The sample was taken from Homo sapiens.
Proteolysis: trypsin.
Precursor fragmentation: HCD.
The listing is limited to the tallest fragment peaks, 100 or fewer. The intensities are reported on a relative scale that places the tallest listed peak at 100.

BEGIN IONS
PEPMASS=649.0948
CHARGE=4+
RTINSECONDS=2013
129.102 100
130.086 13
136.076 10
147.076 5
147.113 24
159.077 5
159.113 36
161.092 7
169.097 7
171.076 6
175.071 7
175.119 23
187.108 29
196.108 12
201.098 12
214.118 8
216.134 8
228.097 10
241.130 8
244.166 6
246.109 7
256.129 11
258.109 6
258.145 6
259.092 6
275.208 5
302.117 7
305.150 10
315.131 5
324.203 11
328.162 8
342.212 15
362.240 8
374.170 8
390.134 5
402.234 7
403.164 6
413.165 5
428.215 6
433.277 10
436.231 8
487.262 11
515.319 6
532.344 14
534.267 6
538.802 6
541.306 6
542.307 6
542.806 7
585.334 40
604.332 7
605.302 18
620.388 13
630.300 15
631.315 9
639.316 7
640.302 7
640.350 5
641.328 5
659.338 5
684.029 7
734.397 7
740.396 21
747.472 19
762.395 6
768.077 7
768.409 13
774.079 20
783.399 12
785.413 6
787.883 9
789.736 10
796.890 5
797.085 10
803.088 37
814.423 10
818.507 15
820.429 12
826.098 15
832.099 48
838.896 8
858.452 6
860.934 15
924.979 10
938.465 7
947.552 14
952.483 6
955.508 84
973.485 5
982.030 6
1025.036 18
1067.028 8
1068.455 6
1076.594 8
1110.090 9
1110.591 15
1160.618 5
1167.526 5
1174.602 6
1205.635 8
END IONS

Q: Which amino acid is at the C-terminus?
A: Lysine (K).

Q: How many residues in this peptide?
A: 24 residues in total.

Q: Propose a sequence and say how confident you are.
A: VSSTGLSLKKEEEEEEASKVASKK, probability 99%

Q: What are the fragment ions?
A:
mz,ion
129.10,y1-H2O
130.09,y1-NH3
147.11,y1
159.11,a2
169.10,b2-H2O
187.11,b2
228.10,internal STG-H2O
246.11,internal STG
256.13,b3-H2O
258.15,internal GLS
275.21,y2
362.24,y3
433.28,y4
515.32,y5-NH3
532.34,y5
538.80,y10++
740.40,y20+++
747.47,y7
774.08,y21+++
787.88,y14-H2O++
796.89,y14++
803.09,y22+++
818.51,y8
832.10,y23+++
860.93,y15++
924.98,y16++
947.55,y9
1025.04,y18++
1076.59,y10
1110.09,y20++
1110.59,y20++ isotope
1160.62,y21++
1205.64,y11

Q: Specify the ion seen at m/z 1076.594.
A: The peak at m/z 1076.594 belongs to y10, i.e. the last 10 residues (EEASKVASKK), charge 1+.

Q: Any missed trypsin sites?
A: 4 missed, following K9, K10, K19 and K23.